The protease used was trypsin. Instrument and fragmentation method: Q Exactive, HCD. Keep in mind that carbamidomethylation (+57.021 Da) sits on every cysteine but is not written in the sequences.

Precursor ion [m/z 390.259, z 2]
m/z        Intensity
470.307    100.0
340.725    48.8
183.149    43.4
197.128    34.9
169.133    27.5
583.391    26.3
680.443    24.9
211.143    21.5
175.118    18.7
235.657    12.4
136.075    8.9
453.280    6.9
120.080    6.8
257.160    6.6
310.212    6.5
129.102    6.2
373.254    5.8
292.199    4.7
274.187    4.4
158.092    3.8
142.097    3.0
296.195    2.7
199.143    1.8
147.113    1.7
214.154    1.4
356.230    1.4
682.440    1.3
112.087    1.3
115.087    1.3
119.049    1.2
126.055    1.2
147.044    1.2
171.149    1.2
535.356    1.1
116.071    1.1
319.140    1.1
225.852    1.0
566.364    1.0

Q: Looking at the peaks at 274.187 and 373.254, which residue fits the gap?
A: The separation is 99.067, consistent with valine (V) at residue mass 99.068.

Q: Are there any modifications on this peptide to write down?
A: No, nothing to report.

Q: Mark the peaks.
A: y1 +R = 175.118 | y2 +V = 274.187 | y3 +V = 373.254 | y4 +P = 470.307 | y4++ = 235.657 | y5 +L = 583.391 | y5++ = 292.199 | y6 +P = 680.443 | y6++ = 340.725 | b2 +VP = 197.128 | b3 +L = 310.212 | y1-NH3 = 158.092 | y2-NH3 = 257.160 | y3-NH3 = 356.230 | y4-NH3 = 453.280 | y5-NH3 = 566.364 | a2 = 169.133 | internal VV-CO = 171.149 | internal PL-CO = 183.149 | internal VV = 199.143 | internal PL = 211.143 | internal PVV = 296.195 | immonium R-NH3 = 112.087

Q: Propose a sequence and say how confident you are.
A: VPLPVVR
Estimated confidence: 0.99

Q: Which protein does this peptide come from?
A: Protein polybromo-1 (PBRM1, Q86U86), residues 1090 to 1096.